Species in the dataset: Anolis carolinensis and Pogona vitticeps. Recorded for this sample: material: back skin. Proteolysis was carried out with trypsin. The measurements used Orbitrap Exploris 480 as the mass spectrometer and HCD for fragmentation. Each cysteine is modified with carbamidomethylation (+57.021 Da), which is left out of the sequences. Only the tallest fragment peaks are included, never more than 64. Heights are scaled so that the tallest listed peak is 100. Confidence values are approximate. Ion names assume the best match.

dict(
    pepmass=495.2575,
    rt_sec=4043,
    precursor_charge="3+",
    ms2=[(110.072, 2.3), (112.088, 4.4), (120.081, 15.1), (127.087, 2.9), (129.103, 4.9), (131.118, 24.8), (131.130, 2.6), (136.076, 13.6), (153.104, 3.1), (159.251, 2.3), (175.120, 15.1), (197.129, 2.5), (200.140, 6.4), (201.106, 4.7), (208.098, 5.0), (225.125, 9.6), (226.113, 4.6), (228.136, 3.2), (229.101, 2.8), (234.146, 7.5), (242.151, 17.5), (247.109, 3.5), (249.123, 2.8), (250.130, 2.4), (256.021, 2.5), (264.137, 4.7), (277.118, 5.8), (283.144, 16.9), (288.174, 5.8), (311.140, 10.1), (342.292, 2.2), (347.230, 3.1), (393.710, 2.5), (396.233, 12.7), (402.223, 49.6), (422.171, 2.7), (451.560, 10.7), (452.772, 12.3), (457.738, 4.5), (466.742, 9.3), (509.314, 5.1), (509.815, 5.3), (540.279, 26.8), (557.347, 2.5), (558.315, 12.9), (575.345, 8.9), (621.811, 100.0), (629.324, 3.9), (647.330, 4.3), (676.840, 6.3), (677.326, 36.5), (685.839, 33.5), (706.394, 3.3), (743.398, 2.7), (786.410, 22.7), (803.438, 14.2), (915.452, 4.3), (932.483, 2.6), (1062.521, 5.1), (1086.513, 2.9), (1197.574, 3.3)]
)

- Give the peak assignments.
  621.811 is y9++; 402.223 is y6++; 677.326 is y10-NH3++; 685.839 is y10++; 540.279 is y8++; 786.410 is y6-NH3; 242.151 is b2; 283.144 is YF-CO internal; 175.120 is y1; 120.081 is imm. F; 803.438 is y6; 136.076 is imm. Y; 558.315 is y4-NH3; 311.140 is YF internal; 225.125 is b2-NH3; 466.742 is y7++; 575.345 is y4; 676.840 is y10-H2O++; 288.174 is y4++; 277.118 is FE internal; 1062.521 is y8-NH3; 201.106 is PM-CO internal; 457.738 is y7-H2O++; 112.088 is imm. R-NH3; 915.452 is y7-NH3; 629.324 is PMPFR internal; 249.123 is FE-CO internal; 229.101 is PM internal; 932.483 is y7; 393.710 is y6-NH3++

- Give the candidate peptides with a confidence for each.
  1) IQYFEPMPFRR | 0.99

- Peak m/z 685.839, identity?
  The peak at m/z 685.839 is assigned to y10++, which represents the last 10 residues (QYFEPMPFRR), charge 2+.

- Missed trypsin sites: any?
  Yes, 1; the enzyme did not cut after R10.

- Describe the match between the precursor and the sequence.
  Theoretical m/z = 495.2553, thus error = +4.4 ppm.

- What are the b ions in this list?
  b2.